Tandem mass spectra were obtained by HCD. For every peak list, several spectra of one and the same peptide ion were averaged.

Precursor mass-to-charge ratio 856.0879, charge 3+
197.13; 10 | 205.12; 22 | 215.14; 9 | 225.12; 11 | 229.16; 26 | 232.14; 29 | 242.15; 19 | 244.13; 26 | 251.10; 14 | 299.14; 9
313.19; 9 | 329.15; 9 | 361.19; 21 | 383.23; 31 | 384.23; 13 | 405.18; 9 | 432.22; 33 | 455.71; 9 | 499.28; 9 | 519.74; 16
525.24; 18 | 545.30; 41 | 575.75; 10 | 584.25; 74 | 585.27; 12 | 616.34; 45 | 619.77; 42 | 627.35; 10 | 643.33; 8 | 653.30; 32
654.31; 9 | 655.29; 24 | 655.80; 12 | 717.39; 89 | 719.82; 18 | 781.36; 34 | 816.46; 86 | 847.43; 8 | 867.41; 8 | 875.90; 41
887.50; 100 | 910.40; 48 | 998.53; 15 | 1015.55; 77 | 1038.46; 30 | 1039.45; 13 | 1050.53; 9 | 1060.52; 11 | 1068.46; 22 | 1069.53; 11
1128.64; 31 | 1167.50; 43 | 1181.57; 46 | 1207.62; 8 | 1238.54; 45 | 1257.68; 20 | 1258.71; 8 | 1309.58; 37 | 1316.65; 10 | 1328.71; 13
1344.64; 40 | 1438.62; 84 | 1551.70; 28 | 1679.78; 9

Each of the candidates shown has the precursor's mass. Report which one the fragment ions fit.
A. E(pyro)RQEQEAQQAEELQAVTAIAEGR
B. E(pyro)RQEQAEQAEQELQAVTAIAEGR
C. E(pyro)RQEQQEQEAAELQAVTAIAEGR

Candidate C, E(pyro)RQEQQEQEAAELQAVTAIAEGR.

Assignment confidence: 99%
Peaks accounted for: y2+ (232.14), int. LQ (242.15), int. LQA (313.19), int. QEA (329.15), y3+ (361.19), y4+ (432.22), b7++ (455.71), y10-H2O++ (499.28), b8++ (519.74), b4+ (525.24), y5+ (545.30), b9++ (584.25), y6+ (616.34), b10++ (619.77), b5+ (653.30), b5+ 13C (654.31), b11++ (655.29), b11++ 13C (655.80), y7+ (717.39), b12++ (719.82), b6+ (781.36), y8+ (816.46), b15++ (875.90), y9+ (887.50), b7+ (910.40), y10-NH3+ (998.53), y10+ (1015.55), b8+ (1038.46), b8+ 13C (1039.45), y11+ (1128.64), b9+ (1167.50), b10+ (1238.54), y12+ (1257.68), b11+ (1309.58), y13+ (1328.71), b12+ (1438.62), b13+ (1551.70)